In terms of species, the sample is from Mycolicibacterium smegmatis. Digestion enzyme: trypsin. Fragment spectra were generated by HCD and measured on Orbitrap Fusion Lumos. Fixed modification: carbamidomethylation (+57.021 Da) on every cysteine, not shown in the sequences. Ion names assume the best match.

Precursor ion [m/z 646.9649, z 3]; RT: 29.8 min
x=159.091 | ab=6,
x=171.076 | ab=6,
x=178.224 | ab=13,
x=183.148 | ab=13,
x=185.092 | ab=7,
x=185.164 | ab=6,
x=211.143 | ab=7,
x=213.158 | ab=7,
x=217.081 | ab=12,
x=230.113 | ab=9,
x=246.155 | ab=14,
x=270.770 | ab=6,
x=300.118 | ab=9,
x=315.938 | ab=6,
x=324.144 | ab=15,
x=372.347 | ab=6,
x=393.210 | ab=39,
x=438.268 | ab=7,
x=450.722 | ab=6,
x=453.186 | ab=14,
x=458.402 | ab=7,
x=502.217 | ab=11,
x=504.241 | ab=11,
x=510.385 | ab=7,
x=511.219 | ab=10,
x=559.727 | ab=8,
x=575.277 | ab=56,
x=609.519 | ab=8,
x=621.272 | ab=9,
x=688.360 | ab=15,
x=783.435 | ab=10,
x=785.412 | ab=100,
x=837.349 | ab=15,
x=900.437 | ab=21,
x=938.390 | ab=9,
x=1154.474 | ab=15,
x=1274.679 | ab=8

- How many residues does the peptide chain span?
  Number of residues: 17.

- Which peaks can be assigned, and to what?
  y2 at 246.155, y4 at 504.241, y5 at 575.277, y6 at 688.360, y7 at 785.412, y7++ at 393.210, y8 at 900.437, y8++ at 450.722, b2 at 324.144, b3 at 453.186, b5 at 621.272, b7 at 837.349, b8 at 938.390, b10 at 1154.474, b9-H2O++ at 511.219, PI-CO internal at 183.148, PI internal at 211.143, TD internal at 217.081, W immonium at 159.091

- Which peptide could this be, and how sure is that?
  WHEPATDTTDPIAEEAR (prob. 0.99)